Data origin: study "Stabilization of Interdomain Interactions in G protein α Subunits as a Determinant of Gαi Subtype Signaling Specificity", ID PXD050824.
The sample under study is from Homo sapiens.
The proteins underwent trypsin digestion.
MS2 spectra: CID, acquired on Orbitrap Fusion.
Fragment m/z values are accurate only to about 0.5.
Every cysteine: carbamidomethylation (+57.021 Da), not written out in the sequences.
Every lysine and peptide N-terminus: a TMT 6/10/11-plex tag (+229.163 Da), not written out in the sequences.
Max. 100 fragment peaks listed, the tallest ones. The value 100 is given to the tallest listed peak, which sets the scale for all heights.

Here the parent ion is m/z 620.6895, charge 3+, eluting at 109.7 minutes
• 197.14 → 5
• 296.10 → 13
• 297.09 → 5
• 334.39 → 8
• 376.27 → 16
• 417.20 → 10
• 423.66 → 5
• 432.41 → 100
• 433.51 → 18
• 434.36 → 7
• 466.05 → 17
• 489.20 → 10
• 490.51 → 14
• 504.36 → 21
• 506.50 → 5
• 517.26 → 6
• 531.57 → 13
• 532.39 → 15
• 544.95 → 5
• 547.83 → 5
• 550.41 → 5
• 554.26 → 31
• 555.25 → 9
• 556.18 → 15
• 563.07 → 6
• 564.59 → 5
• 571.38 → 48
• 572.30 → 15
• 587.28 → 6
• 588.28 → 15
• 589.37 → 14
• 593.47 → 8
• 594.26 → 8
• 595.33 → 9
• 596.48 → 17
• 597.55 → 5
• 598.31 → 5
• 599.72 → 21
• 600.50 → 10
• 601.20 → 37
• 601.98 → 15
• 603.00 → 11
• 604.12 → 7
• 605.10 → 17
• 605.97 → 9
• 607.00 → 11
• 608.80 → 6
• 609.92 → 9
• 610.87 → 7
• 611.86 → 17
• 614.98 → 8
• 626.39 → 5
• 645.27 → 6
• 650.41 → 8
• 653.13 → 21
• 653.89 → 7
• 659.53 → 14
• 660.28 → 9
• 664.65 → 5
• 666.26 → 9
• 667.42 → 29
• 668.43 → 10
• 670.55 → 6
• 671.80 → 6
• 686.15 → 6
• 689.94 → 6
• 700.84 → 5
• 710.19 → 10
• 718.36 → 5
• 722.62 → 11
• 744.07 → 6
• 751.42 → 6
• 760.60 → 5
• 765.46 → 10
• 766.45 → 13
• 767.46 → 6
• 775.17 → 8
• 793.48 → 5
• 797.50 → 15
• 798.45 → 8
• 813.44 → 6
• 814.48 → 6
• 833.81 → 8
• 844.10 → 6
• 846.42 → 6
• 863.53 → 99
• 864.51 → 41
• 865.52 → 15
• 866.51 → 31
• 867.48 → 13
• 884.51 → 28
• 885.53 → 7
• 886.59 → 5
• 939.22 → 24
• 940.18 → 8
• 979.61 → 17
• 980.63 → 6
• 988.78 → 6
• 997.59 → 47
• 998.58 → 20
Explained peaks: 417.20 y3 +NQR, 554.26 y4 +H, 667.42 y5 +L, 334.39 y5++, 766.45 y6 +V, 863.53 y7 +P, 432.41 y7++, 532.39 y9++ +SL, 751.42 y13++, 571.38 b3 +EVL, 797.50 b5 +PE, 884.51 b6 +S, 997.59 b7 +L, 547.83 b8++ +P, 722.62 b11++ +VLH, 866.51 b6-H2O, 979.61 b7-H2O, 650.41 b4-H2O or y5-NH3, 614.98 prec-H2O+++, 555.25 y4 13C, 572.30 b3 13C, 767.46 y6 13C, 798.45 b5 13C, 864.51 y7 13C, 867.48 b6-H2O 13C, 885.53 b6 13C, 980.63 b7-H2O 13C, 998.58 b7 13C
Best hit: EVLPESLPVLHNQR [near certain, 99%]
Modified residues: only the fixed ones
Molecular formula: C80[13C]4H139N22[15N]O24
Precursor mass error: -0.1 ppm
Intensity explained: 48%
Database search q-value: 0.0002